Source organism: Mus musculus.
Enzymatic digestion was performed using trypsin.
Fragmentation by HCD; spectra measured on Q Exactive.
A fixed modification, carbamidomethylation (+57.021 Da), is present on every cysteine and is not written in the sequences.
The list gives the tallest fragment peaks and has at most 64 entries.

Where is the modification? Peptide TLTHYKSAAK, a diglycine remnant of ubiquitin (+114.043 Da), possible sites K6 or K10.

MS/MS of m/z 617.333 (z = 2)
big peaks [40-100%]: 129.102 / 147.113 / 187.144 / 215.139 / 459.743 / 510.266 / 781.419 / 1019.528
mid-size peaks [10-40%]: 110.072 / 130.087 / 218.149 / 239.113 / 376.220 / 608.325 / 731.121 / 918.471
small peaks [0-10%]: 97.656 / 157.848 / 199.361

The position is K6, as in TLTHYK(+114.04)SAAK. What is seen for y1+ at 147.113, y2+ at 218.149 and y4+ at 376.220 fits K6 and does not fit K10.

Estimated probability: 99%
Peak labels:
Imm-H: 110.072
y1-H2O+: 129.102
y1-NH3+: 130.087
y1+: 147.113
a2+: 187.144
b2+: 215.139
y2+: 218.149
int(TH): 239.113
y4+: 376.220
y7++: 459.743
y8++: 510.266
precursor-H2O++: 608.325
y6+: 781.419
y7+: 918.471
y8+: 1019.528